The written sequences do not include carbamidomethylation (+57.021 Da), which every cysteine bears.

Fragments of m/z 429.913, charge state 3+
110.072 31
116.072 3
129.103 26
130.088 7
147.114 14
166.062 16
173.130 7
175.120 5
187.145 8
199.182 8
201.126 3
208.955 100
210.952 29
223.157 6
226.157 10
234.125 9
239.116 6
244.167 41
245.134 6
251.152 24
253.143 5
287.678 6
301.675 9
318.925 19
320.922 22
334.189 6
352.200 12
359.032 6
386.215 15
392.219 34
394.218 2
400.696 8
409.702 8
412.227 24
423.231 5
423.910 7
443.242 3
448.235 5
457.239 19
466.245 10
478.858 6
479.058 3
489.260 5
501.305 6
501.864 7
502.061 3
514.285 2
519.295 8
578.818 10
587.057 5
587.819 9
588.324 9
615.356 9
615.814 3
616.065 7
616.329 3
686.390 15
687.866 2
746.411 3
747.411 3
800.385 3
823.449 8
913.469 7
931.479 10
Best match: IHTIHANGSLPK (very strong, 99%)
Elemental formula: C57H94N18O16; Monoisotopic mass: 1286.7095 Da; Bond coverage: 10 of 11; From protein: Ethanolamine kinase 2 (ETNK2, Q9NVF9); Residues: 182-193; Observed mass: 1286.717 Da; Residues the ladder does not order: G8-S9
Identified fragments:
m/z 244.167: y2
m/z 392.219: y11^3+
m/z 110.072: Imm-H
m/z 129.103: y1-18
m/z 251.152: b2
m/z 412.227: y8^2+
m/z 457.239: b9-18^2+
m/z 686.390: y7
m/z 147.114: y1
m/z 352.200: b3
m/z 931.479: b9
m/z 578.818: y11-18^2+
m/z 226.157: y2-18
m/z 466.245: b9^2+
m/z 301.675: b5^2+
m/z 588.324: y11^2+ iso1
m/z 587.819: y11^2+
m/z 615.356: y6
m/z 823.449: y8
m/z 519.295: y10^2+
m/z 130.088: y1-17
m/z 423.910: precursor-18^3+
m/z 173.130: SL-28 internal
m/z 913.469: b9-18
m/z 239.116: HT internal
m/z 501.305: y5
m/z 334.189: b3-18
m/z 223.157: a2
m/z 489.260: HTIH internal
m/z 201.126: SL internal
m/z 394.218: b7^2+

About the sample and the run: The analysed material came from Homo sapiens. Proteins were proteolysed with trypsin. Spectra were acquired by HCD fragmentation.